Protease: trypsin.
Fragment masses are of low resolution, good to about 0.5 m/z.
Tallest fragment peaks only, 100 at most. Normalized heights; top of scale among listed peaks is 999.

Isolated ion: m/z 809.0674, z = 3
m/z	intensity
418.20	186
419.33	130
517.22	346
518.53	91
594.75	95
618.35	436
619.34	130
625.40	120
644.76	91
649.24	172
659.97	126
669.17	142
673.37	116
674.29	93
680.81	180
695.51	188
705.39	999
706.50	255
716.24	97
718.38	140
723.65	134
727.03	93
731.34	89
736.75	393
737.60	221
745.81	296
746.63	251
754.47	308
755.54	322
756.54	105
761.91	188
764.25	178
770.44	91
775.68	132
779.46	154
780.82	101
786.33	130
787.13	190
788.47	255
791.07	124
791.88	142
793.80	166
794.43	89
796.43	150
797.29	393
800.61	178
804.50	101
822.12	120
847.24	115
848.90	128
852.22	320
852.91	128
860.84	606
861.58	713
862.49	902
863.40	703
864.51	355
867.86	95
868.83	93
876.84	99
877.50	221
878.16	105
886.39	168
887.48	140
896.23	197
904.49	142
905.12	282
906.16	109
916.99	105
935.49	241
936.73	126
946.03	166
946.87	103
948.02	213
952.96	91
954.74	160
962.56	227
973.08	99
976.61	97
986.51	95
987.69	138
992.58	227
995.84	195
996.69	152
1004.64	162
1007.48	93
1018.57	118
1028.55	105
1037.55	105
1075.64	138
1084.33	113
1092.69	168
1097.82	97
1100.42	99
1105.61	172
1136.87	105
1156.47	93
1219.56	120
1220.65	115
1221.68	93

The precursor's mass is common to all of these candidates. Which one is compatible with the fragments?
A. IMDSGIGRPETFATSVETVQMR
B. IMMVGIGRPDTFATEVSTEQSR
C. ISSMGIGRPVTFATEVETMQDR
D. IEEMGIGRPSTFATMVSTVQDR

Choice D, IEEMGIGRPSTFATMVSTVQDR.

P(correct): 0.99
Interpreted peaks:
* 418.20 = y3
* 517.22 = y4
* 618.35 = y5
* 619.34 = y5 iso1
* 659.97 = b12^2
* 673.37 = b6
* 695.51 = b13^2
* 705.39 = y6
* 706.50 = y6 iso1
* 770.44 = y14^2
* 804.50 = y7
* 852.22 = b16-18^2
* 860.84 = b16^2
* 886.39 = b8
* 904.49 = b17^2
* 935.49 = y8
* 1004.64 = b19^2